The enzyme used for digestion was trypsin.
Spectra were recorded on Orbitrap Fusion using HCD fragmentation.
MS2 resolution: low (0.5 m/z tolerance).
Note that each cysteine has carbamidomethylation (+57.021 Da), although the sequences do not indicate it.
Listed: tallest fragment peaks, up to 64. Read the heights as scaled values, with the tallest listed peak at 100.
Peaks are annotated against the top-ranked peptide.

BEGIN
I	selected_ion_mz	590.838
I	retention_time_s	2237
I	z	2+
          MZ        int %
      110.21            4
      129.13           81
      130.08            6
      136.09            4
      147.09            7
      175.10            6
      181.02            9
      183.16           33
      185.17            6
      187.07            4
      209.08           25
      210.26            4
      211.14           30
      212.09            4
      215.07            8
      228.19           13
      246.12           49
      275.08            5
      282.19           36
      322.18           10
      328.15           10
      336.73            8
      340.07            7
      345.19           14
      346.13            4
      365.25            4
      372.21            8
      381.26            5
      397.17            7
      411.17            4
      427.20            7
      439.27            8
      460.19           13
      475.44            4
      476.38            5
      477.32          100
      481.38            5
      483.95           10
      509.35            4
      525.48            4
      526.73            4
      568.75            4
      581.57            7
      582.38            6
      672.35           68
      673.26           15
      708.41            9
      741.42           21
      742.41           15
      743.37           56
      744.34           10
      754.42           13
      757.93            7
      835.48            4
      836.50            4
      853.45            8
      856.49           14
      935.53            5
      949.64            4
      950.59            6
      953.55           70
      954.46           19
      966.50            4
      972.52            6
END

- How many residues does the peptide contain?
  The peptide has 11 residues.

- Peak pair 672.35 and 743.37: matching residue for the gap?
  Difference 71.02, in line with alanine (A) (residue mass 71.04).

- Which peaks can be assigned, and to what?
  y1 +R = 175.10 | y2 +A = 246.12 | y4 +VD = 460.19 | y6 +PD = 672.35 | y6(2+) = 336.73 | y7 +A = 743.37 | y7(2+) = 372.21 | y8 +L = 856.49 | y9 +P = 953.55 | y9(2+) = 477.32 | b2 +KV = 228.19 | b5 +PLA = 509.35 | b2-17 = 211.14 | a5 = 481.38 | y6 iso1 = 673.26 | y7 iso1 = 744.34 | y9 iso1 = 954.46

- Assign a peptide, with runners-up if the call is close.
  KVPLAPDVDAR
Match probability: 98%

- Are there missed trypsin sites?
  Cleavage was missed after K1, for a total of 1.

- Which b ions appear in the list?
  b2 and b5.

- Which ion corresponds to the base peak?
  The ion y9(2+) accounts for m/z 477.32: the last 9 residues (PLAPDVDAR), charge 2+.

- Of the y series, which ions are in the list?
  y1, y2, y4, y6, y7, y8 and y9.